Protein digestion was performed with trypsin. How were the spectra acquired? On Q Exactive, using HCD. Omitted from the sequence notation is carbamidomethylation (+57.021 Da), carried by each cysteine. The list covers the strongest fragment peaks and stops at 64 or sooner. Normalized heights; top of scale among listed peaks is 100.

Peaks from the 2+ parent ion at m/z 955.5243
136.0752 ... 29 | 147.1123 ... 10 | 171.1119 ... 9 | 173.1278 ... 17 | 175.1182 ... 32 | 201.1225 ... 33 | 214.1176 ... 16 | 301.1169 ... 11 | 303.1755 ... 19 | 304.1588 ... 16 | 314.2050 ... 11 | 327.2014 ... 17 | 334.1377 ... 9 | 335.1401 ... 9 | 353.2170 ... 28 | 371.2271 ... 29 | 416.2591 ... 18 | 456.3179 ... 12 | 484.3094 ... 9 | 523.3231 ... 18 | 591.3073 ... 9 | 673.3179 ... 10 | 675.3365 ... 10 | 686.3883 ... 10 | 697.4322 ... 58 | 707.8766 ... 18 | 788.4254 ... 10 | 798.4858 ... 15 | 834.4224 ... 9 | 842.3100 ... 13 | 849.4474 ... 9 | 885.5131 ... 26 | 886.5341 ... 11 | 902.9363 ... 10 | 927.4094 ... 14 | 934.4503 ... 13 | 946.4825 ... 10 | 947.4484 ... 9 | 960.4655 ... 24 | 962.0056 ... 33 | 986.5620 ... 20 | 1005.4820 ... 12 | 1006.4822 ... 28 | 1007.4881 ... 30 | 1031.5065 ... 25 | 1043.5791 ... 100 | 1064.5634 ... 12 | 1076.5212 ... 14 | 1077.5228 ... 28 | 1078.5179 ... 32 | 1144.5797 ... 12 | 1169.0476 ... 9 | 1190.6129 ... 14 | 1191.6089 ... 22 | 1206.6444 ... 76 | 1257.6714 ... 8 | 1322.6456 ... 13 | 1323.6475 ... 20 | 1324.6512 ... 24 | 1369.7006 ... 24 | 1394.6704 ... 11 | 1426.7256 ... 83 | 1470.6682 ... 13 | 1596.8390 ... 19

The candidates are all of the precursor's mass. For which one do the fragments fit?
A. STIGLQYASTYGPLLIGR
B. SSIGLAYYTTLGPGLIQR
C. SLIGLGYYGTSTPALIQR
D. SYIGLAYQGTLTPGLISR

Answer: C

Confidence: 99%
Explained peaks: 136.0752 -> imm Y; 171.1119 -> internal-IG; 173.1278 -> a2; 175.1182 -> y1; 201.1225 -> b2; 303.1755 -> y2; 314.2050 -> b3; 353.2170 -> b4-H2O; 371.2271 -> b4; 416.2591 -> y3; 456.3179 -> a5; 484.3094 -> b5; 523.3231 -> b6-H2O; 686.3883 -> b7-H2O; 697.4322 -> y6; 798.4858 -> y7; 849.4474 -> b8-H2O; 885.5131 -> y8; 986.5620 -> y9; 1043.5791 -> y10; 1206.6444 -> y11; 1369.7006 -> y12; 1426.7256 -> y13; 1596.8390 -> y15